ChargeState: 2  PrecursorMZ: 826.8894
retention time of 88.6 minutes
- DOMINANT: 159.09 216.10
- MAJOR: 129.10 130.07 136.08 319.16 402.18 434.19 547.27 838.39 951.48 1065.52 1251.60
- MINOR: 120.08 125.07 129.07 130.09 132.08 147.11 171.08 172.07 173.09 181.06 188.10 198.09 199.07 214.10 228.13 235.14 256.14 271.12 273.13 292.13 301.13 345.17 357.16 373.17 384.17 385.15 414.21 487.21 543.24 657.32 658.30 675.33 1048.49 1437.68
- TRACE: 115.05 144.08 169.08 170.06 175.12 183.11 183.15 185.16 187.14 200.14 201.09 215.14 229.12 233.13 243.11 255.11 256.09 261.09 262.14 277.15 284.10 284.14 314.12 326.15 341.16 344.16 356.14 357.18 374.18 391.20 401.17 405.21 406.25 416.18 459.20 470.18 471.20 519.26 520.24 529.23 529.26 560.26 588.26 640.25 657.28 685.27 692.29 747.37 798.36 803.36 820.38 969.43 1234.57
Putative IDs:
  TNWWNLYQLDGDK	confident, 99%
Modified residues: none | Molecular formula: C76H105N19O23 | Monoisotopic mass: 1651.7631 Da | Mass error: +0.7 ppm | Bond coverage: 11 of 12 | Residues the ladder does not order: T1-N2
Fragment assignments: y1-H2O 129.10, y1-NH3 130.09, imm. Y 136.08, y1 147.11, imm. W 159.09, a2 188.10, b2-H2O 198.09, b2-NH3 199.07, internal-NL-CO 200.14, b2 216.10, internal-NL 228.13, internal-LD 229.12, y2 262.14, internal-NW-CO 273.13, internal-LY 277.15, internal-YQ 292.13, internal-NW 301.13, y3 319.16, internal-WW-CO 345.17, internal-QLD 357.18, internal-WW 373.17, a3 374.18, b3-H2O 384.17, b3-NH3 385.15, internal-NLY 391.20, internal-LDGD 401.17, b3 402.18, internal-LYQ 405.21, internal-WNL 414.21, y4-H2O 416.18, y4 434.19, internal-NWW 487.21, internal-NLYQ 519.26, internal-YQLD 520.24, y5-H2O 529.26, y5 547.27, a4 560.26, b4 588.26, y6-H2O 657.32, y6-NH3 658.30, y6 675.33, b5-NH3 685.27, b6-NH3 798.36, y7-H2O 820.38, y7 838.39, y8 951.48, y9-NH3 1048.49, y9 1065.52, y10-NH3 1234.57, y10 1251.60, y11 1437.68
Probably mixed in: GGQTIEAMEDFTGGLGEDFDMKK, 3+, precursor 826.04. Ions: b2 115.05, b3 243.11, b4 344.16, y3 406.25, y8 969.43

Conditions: Digestion: trypsin. Mass spectrometer used: Q Exactive.